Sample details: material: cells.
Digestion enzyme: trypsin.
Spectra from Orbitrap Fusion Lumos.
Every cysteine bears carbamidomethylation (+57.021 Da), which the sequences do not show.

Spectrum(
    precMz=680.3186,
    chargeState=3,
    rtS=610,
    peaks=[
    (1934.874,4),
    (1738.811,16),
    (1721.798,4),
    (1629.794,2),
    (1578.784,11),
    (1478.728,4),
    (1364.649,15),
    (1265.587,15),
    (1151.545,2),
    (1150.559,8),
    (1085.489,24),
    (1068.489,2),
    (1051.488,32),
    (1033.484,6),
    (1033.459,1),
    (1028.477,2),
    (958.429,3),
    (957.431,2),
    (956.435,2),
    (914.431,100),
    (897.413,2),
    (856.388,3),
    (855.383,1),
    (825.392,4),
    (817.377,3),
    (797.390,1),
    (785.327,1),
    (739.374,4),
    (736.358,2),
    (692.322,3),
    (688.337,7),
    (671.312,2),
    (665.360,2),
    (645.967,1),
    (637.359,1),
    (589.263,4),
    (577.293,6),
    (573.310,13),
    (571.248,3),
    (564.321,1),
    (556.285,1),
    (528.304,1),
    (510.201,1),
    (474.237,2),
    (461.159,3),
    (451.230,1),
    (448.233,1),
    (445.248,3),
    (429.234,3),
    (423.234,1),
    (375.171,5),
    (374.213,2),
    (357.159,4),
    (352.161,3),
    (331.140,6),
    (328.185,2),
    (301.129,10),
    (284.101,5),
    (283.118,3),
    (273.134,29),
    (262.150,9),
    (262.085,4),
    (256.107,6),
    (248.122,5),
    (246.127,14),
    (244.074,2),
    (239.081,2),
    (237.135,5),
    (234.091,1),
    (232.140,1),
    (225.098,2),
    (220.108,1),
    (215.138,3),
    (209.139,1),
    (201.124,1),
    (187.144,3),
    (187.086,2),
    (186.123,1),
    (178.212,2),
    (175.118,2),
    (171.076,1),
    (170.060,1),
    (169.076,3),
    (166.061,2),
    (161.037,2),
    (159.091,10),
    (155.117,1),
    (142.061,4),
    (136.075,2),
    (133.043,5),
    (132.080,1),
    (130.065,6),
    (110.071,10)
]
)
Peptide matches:
* NWCTLVDVHPEDQAAAGR: secure
Modified residues: only the fixed ones; Molecular formula: C86H131N27O29S; Calculated mass: 2037.9327 Da; Precursor error: +0.6 ppm; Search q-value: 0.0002; Precursor neutral mass: 2037.934 Da; Residues the ladder does not order: N1-W2
Annotation:
y1 175.118
y2 232.140
y4 374.213
y5 445.248
y6 573.310
y7 688.337
y8 817.377
y9 914.431
y10 1051.488
y11 1150.559
y12 1265.587
y13 1364.649
y14++ 739.374
y15 1578.784
y16 1738.811
b2 301.129
b3 461.159
y6-NH3 556.285
y7-NH3 671.312
y9-NH3 897.413
y10-H2O 1033.484
y16-NH3 1721.798
b2-H2O 283.118
b2-NH3 284.101
a2 273.134
int(TL-CO) 187.144
int(VH-CO) 209.139
int(TL) 215.138
int(CT-CO) 234.091
int(VH) 237.135
int(CT-H2O) 244.074
int(CT) 262.085
int(LVD) 328.185
int(DVH) 352.161
int(CTL-H2O) 357.159
int(CTL) 375.171
int(TLVD) 429.234
int(VDVH) 451.230
int(CTLV) 474.237
imm(H) 110.071
imm(C(cam)) 133.043
imm(W) 159.091